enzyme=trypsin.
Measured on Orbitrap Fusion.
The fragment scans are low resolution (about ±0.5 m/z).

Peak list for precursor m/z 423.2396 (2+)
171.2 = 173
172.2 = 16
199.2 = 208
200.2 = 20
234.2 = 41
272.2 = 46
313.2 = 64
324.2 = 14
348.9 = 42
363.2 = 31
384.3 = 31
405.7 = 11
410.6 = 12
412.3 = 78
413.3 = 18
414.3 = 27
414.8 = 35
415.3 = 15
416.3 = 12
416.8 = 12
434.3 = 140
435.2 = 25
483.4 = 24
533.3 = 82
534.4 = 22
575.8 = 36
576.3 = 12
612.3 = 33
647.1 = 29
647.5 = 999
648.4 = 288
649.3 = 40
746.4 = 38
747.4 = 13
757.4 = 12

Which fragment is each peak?
234.2 is y2, 363.2 is y3, 434.3 is y4, 533.3 is y5, 647.5 is y6, 746.4 is y7, 199.2 is b2, 313.2 is b3, 412.3 is b4, 483.4 is b5, 612.3 is b6, 171.2 is a2, 384.3 is a4, 414.3 is precursor-H2O++, 413.3 is b4 M+1, 435.2 is y4 M+1, 534.4 is y5 M+1, 648.4 is y6 M+1, 747.4 is y7 M+1

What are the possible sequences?
VVNVAESK
ID confidence: near certain, 99%

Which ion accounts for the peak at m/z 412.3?
m/z 412.3 is identified as b4, representing the first 4 residues (VVNV), charge 1+.

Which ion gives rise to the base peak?
Identity of m/z 647.5: y6 - the last 6 residues (NVAESK), charge 1+.

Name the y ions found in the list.
y2, y3, y4, y5, y6 and y7.

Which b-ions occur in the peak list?
b2, b3, b4, b5 and b6.